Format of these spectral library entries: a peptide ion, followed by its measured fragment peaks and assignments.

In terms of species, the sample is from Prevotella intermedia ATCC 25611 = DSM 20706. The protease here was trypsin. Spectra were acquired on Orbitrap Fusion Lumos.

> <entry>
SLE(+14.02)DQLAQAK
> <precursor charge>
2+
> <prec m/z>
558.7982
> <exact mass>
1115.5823
#Product m/z, relative abundance, assignment
86.096, 10, immonium L/I
101.071, 3, immonium Q
116.070, 34, 
129.102, 6, y1-H2O
130.086, 3, y1-NH3
136.076, 5, 
147.113, 8, y1
164.107, 3, 
173.128, 100, a2
192.102, 4, 
199.144, 4, 
200.103, 4, int AQ
201.123, 21, b2
218.150, 12, y2
227.066, 4, 
229.155, 3, 
241.082, 4, int E(+14.02)D-H2O
244.093, 8, int DQ
259.092, 4, int E(+14.02)D
313.187, 4, int QLA
328.198, 7, y3-H2O
329.182, 11, y3-NH3
344.182, 4, b3
346.208, 12, y3
355.125, 7, 
357.177, 5, int DQL
369.140, 5, int E(+14.02)DQ-H2O
387.151, 7, int E(+14.02)DQ
417.246, 28, y4
428.214, 3, int DQLA
449.735, 9, y8-H2O++
500.236, 3, int LE(+14.02)DQ
530.330, 15, y5
641.363, 9, y6-NH3
658.388, 10, y6
773.414, 26, y7
780.388, 6, 
893.470, 5, 
899.454, 3, b8
916.472, 32, y8
$$$$
Estimated confidence: probable

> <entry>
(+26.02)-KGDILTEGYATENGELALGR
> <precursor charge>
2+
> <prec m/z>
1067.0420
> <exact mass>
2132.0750
#Product m/z, relative abundance, assignment
129.102, 28, 
136.075, 11, immonium Y
141.102, 17, 
147.113, 14, 
155.118, 13, b1
169.097, 38, 
175.119, 23, y1
214.118, 12, 
218.150, 18, 
242.150, 12, int ALG
309.156, 22, b3-H2O
310.139, 12, b3-NH3
327.166, 61, b3
329.181, 14, 
347.193, 13, 
412.256, 36, a4
416.262, 12, y4
440.250, 49, b4
525.340, 33, a5
529.346, 18, y5
553.335, 25, b5
560.305, 15, 
783.422, 14, b7
829.453, 23, y8
930.491, 14, 
958.500, 20, y9
1001.525, 16, 
1003.521, 12, 
1057.516, 17, b10-NH3
1058.031, 13, prec-H2O++
1058.535, 29, prec-NH3++
1059.542, 34, y10
1074.546, 12, b10
1130.581, 53, y11
1293.642, 23, y12
1350.665, 100, y13
1479.707, 63, y14
1580.753, 94, y15
1693.835, 49, y16
1806.925, 17, y17
$$$$
Estimated confidence: probable